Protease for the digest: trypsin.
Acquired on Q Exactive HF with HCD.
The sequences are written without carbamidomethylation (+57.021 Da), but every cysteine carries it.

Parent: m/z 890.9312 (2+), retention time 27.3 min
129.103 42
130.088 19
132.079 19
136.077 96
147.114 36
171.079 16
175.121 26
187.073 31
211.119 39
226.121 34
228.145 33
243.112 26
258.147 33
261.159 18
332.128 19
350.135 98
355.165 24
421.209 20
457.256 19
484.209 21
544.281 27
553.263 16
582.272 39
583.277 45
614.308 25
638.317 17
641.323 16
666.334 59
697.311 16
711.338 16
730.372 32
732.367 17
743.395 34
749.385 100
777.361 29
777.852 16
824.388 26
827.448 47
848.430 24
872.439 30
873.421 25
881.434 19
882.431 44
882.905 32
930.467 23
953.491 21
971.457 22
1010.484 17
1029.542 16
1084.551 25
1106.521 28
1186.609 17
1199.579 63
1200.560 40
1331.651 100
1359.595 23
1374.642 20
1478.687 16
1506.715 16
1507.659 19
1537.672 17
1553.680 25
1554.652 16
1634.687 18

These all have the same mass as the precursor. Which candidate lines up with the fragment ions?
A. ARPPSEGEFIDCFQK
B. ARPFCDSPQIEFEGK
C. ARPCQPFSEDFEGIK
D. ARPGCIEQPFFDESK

A

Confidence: almost certain
Matched peaks:
| m/z | ion |
|---|---|
| 147.114 | y1 |
| 582.272 | y4 |
| 697.311 | y5 |
| 1553.680 | y13 |
| 777.361 | y13 2+ |
| 228.145 | b2 |
| 638.317 | b6 |
| 824.388 | b8 |
| 971.457 | b9 |
| 1084.551 | b10 |
| 1199.579 | b11 |
| 1359.595 | b12 |
| 129.103 | y1-H2O |
| 130.088 | y1-NH3 |
| 258.147 | y2-NH3 |
| 211.119 | b2-NH3 |